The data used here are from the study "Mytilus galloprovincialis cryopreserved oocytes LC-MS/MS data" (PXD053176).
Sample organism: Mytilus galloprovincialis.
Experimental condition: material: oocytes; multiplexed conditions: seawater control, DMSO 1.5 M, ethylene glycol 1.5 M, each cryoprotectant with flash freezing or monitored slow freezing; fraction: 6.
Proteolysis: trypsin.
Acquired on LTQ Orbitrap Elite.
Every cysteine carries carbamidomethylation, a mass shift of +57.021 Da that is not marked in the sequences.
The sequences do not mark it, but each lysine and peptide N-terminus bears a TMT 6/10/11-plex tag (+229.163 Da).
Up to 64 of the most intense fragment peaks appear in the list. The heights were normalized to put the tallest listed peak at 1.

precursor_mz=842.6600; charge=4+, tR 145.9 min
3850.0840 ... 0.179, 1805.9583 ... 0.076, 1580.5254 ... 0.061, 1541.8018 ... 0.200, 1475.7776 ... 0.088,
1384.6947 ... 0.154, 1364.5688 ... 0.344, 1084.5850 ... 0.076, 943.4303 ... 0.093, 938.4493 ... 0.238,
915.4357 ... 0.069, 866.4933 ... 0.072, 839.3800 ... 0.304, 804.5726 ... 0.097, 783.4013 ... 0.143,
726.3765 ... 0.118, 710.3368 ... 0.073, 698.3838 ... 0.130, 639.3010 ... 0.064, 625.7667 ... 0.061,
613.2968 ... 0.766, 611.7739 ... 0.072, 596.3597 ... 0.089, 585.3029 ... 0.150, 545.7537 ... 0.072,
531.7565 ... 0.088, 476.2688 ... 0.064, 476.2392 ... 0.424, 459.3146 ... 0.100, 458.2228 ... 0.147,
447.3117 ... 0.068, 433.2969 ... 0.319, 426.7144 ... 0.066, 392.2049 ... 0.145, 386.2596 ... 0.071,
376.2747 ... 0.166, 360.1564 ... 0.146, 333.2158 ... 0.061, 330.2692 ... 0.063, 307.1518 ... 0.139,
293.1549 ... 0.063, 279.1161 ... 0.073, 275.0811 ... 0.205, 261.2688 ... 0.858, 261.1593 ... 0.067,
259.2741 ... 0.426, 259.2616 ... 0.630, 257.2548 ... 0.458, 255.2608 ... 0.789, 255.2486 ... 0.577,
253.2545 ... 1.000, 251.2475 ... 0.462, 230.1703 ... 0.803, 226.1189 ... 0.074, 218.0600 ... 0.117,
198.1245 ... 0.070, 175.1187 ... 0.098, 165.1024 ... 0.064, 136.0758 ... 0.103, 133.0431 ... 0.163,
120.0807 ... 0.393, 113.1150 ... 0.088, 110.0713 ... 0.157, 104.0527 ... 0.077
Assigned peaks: 376.27 y1 | 447.31 y2 | 804.57 y3 | 1541.80 y10 | 476.24 b2 | 613.30 b3 | 307.15 b3++ | 726.38 b4 | 783.40 b5 | 392.20 b5++ | 943.43 b6 | 545.75 b7++ | 625.77 b8++ | 1364.57 b10 | 698.38 y8-H2O++ | 458.22 b2-H2O | 333.22 a1 | 585.30 a3 | 915.44 a6 | 275.08 internal CGG | 104.05 immonium M | 110.07 immonium H | 120.08 immonium F | 133.04 immonium C(cam) | 136.08 immonium Y | 230.17 whole tag
Likeliest peptide: MDHLGCFCGGMFALGAEYSDDKAK
Chance of being right: 99%
Modifications: only the fixed ones
Error: -0.1 ppm
Explained intensity: 39%
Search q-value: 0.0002
Protein match: alpha-1,2-Mannosidase (MGAL_10B067282, A0A8B6CP29)
Residues: 589-612